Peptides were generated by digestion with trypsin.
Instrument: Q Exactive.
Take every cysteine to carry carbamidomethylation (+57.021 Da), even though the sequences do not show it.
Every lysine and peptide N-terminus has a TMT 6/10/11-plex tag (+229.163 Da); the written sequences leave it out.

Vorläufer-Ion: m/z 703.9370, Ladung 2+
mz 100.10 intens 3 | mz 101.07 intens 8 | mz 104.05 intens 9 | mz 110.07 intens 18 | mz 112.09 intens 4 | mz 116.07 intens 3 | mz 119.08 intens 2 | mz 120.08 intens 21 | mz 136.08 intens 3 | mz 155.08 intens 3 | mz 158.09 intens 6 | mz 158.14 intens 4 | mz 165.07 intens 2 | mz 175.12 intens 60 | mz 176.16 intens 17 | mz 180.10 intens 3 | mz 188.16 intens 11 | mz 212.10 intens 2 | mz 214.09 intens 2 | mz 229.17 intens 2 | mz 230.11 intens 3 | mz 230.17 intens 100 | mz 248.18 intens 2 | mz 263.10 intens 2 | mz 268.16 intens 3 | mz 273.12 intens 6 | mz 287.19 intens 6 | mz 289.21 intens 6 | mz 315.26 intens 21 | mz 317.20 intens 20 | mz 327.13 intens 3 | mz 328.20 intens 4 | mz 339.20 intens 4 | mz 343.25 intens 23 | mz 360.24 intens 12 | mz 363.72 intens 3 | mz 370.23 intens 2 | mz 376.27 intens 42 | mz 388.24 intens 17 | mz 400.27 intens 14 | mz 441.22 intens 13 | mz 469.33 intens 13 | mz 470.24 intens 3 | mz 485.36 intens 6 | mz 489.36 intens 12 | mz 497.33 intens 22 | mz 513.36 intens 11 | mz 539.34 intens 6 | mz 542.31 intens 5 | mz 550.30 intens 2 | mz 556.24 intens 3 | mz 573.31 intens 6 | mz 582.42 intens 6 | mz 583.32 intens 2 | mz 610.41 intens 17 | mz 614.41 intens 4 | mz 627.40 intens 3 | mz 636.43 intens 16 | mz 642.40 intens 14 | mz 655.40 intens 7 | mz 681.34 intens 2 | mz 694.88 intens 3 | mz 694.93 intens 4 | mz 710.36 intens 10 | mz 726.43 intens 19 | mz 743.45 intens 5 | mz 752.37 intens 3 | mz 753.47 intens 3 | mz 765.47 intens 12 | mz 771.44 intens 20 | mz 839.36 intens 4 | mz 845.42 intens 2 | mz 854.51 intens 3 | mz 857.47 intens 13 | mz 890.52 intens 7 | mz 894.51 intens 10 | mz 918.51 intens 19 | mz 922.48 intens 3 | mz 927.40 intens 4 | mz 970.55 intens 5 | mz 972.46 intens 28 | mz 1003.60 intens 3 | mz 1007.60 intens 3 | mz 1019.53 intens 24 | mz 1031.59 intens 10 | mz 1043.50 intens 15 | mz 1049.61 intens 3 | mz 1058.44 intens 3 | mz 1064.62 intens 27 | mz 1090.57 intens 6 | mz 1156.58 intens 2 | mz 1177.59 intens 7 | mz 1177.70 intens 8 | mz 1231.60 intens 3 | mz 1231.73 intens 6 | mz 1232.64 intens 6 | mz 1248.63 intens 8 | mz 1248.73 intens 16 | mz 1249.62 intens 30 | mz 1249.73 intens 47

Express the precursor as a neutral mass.
1405.859 Da, i.e. (m/z − 1.00728) × 2.

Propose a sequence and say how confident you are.
IGLEEFIK
Confidence: firm
Alternative assignments: nothing close

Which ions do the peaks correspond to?
230.17 is tag ion | 376.27 is y1 | 1064.62 is y7 | 343.25 is b1 | 120.08 is immonium F | 315.26 is a1 | 771.44 is b5 | 918.51 is b6 | 636.43 is y3 | 400.27 is b2 | 642.40 is b4 | 489.36 is y2 | 765.47 is y4 | 513.36 is b3 | 894.51 is y5 | 1031.59 is b7 | 890.52 is a6 | 485.36 is a3 | 743.45 is a5 | 694.93 is prec-H2O²⁺ | 614.41 is a4 | 1007.60 is y6 | 1003.60 is a7

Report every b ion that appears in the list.
b1, b2, b3, b4, b5, b6 and b7.